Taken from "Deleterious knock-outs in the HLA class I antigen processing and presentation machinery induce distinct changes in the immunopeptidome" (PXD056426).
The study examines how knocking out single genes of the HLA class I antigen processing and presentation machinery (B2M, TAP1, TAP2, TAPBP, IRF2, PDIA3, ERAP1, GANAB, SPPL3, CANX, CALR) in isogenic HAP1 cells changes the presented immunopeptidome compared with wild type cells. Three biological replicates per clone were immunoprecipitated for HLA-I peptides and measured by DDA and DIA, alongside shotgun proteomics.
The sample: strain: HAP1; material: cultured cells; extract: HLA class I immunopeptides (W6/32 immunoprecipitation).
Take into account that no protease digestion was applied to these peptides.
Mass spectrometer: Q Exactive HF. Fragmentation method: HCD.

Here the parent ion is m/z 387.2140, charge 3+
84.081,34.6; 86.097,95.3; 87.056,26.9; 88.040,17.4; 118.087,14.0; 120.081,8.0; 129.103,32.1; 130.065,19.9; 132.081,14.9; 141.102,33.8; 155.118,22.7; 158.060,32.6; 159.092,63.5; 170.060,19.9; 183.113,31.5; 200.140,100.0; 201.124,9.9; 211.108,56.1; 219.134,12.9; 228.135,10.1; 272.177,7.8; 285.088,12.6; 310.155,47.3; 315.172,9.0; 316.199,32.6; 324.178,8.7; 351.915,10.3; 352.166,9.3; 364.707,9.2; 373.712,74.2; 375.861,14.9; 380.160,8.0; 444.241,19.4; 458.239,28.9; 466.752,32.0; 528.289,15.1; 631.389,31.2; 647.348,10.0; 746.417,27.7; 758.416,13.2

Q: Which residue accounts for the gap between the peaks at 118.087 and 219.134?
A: Taking the difference yields 101.047, in agreement with threonine (T), residue mass 101.048.

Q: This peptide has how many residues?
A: Number of residues: 10.

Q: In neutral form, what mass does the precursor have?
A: Neutral mass = 3 × (m/z − 1.00728) = 1158.620 Da.

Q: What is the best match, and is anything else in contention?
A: NLWDGARKTV
Confidence: secure, 99%
Close rivals: none close

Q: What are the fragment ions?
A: a2 = 200.14, imm(L/I) = 86.10, y7 2+ = 373.71, imm(W) = 159.09, b2-NH3 = 211.11, imm(K-NH3) = 84.08, y6 2+ = 316.20, y8 2+ = 466.75, y6 = 631.39, y8-NH3 2+ = 458.24, y7 = 746.42, a1 = 87.06, imm(D) = 88.04, y1 = 118.09, y2 = 219.13, b2 = 228.14, y2-H2O = 201.12, y7-H2O 2+ = 364.71

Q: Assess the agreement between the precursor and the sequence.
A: Theoretical m/z 387.2121; mass error +4.8 ppm.

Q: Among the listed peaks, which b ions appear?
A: b2.

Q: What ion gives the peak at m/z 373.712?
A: Ion: y7 2+. m/z: 373.712. Corresponds to the last 7 residues (DGARKTV), charge 2+.